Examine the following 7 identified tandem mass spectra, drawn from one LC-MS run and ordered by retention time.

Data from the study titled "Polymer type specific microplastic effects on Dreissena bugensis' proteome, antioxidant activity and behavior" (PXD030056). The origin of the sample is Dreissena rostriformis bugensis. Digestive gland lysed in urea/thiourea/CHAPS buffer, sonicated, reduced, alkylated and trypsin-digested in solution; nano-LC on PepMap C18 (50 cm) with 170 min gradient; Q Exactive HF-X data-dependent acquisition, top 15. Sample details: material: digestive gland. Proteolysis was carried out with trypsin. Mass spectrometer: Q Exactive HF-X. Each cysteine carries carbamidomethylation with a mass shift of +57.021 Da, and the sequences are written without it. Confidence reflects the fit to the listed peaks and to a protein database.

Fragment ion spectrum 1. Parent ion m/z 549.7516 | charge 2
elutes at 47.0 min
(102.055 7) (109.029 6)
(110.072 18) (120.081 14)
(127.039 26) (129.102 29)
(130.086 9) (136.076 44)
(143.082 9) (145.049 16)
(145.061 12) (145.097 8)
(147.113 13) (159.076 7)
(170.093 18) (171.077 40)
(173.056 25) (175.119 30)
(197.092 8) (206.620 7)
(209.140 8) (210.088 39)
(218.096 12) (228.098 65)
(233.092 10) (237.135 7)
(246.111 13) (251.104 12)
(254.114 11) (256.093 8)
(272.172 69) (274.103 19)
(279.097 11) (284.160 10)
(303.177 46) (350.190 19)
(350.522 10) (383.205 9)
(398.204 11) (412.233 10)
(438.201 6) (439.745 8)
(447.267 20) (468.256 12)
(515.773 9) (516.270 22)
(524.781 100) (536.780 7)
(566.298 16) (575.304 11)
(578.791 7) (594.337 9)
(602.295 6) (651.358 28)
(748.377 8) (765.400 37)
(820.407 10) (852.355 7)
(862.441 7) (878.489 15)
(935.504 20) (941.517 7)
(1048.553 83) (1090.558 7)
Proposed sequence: YDSSAADLEK
Match confidence: probable, 90%
Mods: none
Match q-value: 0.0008
Neutral mass: 1097.489 Da
Peaks accounted for:
136.08 → Y immonium
129.10 → y1-H2O
147.11 → y1
251.10 → a2
279.10 → b2
575.30 → y5
820.41 → y8
130.09 → y1-NH3
102.06 → E immonium

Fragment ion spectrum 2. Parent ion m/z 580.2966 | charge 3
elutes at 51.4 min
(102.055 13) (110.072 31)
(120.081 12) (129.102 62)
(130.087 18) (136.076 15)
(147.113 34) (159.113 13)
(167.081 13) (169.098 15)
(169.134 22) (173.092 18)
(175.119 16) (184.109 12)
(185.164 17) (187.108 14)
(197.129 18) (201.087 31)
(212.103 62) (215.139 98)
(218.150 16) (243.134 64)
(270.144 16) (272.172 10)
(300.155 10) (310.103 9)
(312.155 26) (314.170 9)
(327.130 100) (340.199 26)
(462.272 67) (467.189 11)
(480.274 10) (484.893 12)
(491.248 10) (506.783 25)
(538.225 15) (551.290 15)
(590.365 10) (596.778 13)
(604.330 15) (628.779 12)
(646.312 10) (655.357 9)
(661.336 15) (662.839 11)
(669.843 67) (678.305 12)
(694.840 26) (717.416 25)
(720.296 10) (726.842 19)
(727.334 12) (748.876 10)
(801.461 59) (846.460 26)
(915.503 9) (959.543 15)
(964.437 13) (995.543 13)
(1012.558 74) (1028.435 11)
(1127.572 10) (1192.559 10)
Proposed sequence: IEGTPNDPNPNKPFAK
Match confidence: secure, 99%
Mods: none
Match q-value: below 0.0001
Neutral mass: 1737.868 Da
Peaks accounted for:
327.13 → int. PND
215.14 → a2
1012.56 → y9
669.84 → y12++
462.27 → y4
243.13 → b2
212.10 → int. PN
129.10 → y1-H2O
801.46 → y7
147.11 → y1
340.20 → int. PNK
506.78 → y9++
130.09 → y1-NH3
218.15 → y2
661.34 → y12-NH3++
538.23 → int. PNDPN
551.29 → int. PNPNK
102.06 → E immonium
120.08 → F immonium
184.11 → int. PN-CO
1127.57 → y10
590.37 → y5
300.16 → b3
748.88 → y14++
915.50 → y8
655.36 → int. PNKPFA

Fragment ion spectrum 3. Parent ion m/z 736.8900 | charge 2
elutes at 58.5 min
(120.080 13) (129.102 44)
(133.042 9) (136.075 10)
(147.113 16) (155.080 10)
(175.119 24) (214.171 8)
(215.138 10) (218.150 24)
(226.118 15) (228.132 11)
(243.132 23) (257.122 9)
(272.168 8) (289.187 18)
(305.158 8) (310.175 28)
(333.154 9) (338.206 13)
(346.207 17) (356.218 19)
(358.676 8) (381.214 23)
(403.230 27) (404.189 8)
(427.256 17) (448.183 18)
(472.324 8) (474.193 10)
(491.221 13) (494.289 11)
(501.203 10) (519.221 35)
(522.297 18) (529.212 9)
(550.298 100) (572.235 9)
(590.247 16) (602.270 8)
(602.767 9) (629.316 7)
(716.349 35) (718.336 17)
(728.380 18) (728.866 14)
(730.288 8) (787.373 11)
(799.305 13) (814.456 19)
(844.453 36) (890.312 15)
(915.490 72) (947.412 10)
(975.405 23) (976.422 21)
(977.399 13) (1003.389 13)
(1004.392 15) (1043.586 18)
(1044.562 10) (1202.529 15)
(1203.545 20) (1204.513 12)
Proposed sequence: SDLNKANEEILAR
Match confidence: probable, 90%
Mods: none
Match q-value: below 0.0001
Neutral mass: 1471.765 Da
Peaks accounted for:
915.49 → y8
844.45 → y7
175.12 → y1
1043.59 → y9
728.38 → precursor-NH3++
522.30 → y9++
472.32 → y4

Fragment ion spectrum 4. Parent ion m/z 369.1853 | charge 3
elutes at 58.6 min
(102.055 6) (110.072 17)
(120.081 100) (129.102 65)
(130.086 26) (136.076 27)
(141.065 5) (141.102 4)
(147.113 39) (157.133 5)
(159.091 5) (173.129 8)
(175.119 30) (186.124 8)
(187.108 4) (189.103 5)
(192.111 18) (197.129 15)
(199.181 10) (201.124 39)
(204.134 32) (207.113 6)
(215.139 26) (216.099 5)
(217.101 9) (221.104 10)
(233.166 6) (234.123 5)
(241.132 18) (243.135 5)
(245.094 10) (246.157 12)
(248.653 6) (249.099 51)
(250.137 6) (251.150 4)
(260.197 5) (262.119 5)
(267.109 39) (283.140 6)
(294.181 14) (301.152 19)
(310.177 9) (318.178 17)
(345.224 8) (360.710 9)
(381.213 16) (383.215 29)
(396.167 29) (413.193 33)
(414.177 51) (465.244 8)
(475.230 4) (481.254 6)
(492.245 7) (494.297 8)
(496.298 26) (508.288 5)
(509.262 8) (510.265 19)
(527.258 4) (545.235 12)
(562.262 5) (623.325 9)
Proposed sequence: EHFINFNGK
Match confidence: secure, 99%
Mods: none
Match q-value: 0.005
Neutral mass: 1104.534 Da
Peaks accounted for:
120.08 → F immonium
129.10 → y1-H2O
414.18 → b3
249.10 → b2-H2O
267.11 → b2
147.11 → y1
204.13 → y2
396.17 → b3-H2O
130.09 → y1-NH3
301.15 → y3-NH3
318.18 → y3
110.07 → H immonium
186.12 → y2-H2O
465.24 → y4
102.06 → a1
562.26 → y5-NH3
262.12 → int. NF
234.12 → int. NF-CO
187.11 → y2-NH3
527.26 → b4

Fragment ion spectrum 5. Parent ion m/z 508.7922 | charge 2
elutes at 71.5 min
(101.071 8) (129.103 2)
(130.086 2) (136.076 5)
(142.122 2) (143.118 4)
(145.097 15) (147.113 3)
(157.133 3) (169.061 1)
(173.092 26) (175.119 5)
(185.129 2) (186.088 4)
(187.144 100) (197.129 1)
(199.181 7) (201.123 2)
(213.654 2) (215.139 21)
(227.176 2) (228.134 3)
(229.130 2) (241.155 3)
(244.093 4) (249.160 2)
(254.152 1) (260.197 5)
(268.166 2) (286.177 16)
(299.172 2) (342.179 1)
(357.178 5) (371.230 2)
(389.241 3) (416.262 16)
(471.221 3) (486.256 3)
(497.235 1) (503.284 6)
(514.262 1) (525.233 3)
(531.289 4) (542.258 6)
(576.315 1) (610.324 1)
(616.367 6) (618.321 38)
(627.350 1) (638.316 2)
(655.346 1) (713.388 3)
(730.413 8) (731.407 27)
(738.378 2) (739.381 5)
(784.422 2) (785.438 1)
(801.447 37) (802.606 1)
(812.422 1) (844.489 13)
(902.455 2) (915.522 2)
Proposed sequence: TALISDGLAR
Match confidence: secure, 99%
Mods: none
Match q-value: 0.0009
Neutral mass: 1015.570 Da
Peaks accounted for:
618.32 → y6
731.41 → y7
173.09 → b2
416.26 → y4
286.18 → b3
145.10 → a2
844.49 → y8
357.18 → int. DGLA
175.12 → y1
531.29 → y5
713.39 → y7-H2O
268.17 → b3-H2O
915.52 → y9
229.13 → y2-NH3
514.26 → y5-NH3

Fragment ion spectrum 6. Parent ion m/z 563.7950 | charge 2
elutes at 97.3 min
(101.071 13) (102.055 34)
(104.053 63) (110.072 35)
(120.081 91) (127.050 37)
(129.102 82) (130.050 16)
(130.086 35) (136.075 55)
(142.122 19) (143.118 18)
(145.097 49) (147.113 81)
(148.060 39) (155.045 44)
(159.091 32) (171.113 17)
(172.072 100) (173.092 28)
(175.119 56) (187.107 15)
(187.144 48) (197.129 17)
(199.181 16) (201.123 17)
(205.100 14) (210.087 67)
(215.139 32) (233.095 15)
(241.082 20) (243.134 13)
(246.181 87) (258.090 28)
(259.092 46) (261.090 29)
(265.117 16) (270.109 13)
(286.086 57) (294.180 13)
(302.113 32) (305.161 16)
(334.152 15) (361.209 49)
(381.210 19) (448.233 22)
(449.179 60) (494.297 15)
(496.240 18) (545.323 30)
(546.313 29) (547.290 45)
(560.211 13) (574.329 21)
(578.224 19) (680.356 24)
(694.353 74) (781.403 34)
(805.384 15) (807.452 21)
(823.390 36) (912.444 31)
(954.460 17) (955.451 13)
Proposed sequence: LTMTALDSFK
Match confidence: secure, 99%
Mods: none
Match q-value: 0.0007
Neutral mass: 1125.575 Da
Peaks accounted for:
120.08 → F immonium
129.10 → y1-H2O
147.11 → y1
104.05 → M immonium
187.14 → a2
130.09 → y1-NH3
781.40 → y7
215.14 → b2
912.44 → y8
680.36 → y6
381.21 → y3
496.24 → y4
197.13 → b2-H2O
305.16 → y5++
294.18 → y2

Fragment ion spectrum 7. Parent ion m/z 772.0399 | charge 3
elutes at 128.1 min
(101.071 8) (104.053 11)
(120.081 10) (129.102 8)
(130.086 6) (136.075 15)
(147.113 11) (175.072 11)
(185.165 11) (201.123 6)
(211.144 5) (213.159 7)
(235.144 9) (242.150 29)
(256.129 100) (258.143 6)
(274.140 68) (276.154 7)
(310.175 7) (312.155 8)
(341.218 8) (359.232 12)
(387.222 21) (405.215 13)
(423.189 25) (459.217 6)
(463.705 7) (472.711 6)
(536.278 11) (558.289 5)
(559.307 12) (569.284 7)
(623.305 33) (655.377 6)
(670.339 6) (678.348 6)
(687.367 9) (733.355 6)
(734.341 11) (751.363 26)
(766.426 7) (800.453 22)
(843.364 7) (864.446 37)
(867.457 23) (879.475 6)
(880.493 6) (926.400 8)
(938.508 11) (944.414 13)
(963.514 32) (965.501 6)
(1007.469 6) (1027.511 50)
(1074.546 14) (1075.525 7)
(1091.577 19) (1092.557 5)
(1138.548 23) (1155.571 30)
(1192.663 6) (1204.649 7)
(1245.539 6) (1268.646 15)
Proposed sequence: LPTGCGEQTMTSLAPDVFVYK
Match confidence: probable, 90%
Mods: only the fixed ones
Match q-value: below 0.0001
Neutral mass: 2313.098 Da
Peaks accounted for:
867.46 → y7
136.08 → Y immonium
944.41 → b9
147.11 → y1
104.05 → M immonium
734.34 → y20+++
938.51 → y8
120.08 → F immonium
129.10 → y1-H2O
101.07 → Q immonium
926.40 → b9-H2O
843.36 → b8
310.18 → y2
655.38 → y5
130.09 → y1-NH3
211.14 → b2